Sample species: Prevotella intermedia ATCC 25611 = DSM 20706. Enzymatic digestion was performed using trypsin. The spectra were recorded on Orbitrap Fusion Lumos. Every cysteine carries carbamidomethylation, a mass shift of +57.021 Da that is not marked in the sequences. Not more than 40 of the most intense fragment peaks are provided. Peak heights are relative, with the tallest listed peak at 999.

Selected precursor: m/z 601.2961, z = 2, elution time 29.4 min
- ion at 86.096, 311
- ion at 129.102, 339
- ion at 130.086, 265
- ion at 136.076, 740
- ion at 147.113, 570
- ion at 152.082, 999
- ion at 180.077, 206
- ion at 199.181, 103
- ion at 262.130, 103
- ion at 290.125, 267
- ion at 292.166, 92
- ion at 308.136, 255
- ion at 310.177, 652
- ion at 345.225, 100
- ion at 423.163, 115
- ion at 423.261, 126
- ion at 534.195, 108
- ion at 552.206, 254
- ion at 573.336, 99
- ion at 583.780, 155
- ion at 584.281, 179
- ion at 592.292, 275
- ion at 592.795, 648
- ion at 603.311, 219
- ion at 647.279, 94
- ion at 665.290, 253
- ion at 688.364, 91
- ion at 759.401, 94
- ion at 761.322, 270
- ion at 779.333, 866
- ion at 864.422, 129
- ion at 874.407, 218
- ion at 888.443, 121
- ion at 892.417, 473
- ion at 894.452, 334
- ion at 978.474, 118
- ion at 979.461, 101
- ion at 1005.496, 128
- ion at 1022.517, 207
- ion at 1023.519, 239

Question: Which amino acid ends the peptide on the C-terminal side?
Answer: Residue: lysine (K).

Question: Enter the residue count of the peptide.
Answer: 9 residues long.

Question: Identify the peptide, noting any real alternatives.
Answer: (ac)-HQDELNLYK
Match probability: 90%

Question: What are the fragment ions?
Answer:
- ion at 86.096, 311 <imm. L/I>
- ion at 129.102, 339 <y1-H2O>
- ion at 130.086, 265 <y1-NH3>
- ion at 136.076, 740 <imm. Y>
- ion at 147.113, 570 <y1>
- ion at 152.082, 999 <a1>
- ion at 180.077, 206 <b1>
- ion at 199.181, 103 <n/a>
- ion at 262.130, 103 <n/a>
- ion at 290.125, 267 <b2-H2O>
- ion at 292.166, 92 <y2-H2O>
- ion at 308.136, 255 <b2>
- ion at 310.177, 652 <y2>
- ion at 345.225, 100 <n/a>
- ion at 423.163, 115 <b3>
- ion at 423.261, 126 <y3>
- ion at 534.195, 108 <b4-H2O>
- ion at 552.206, 254 <b4>
- ion at 573.336, 99 <n/a>
- ion at 583.780, 155 <n/a>
- ion at 584.281, 179 <n/a>
- ion at 592.292, 275 <precursor-H2O^2>
- ion at 592.795, 648 <n/a>
- ion at 603.311, 219 <n/a>
- ion at 647.279, 94 <b5-H2O>
- ion at 665.290, 253 <b5>
- ion at 688.364, 91 <n/a>
- ion at 759.401, 94 <n/a>
- ion at 761.322, 270 <b6-H2O>
- ion at 779.333, 866 <b6>
- ion at 864.422, 129 <a7>
- ion at 874.407, 218 <b7-H2O>
- ion at 888.443, 121 <n/a>
- ion at 892.417, 473 <b7>
- ion at 894.452, 334 <y7>
- ion at 978.474, 118 <n/a>
- ion at 979.461, 101 <n/a>
- ion at 1005.496, 128 <y8-NH3>
- ion at 1022.517, 207 <y8>
- ion at 1023.519, 239 <y8 isotope>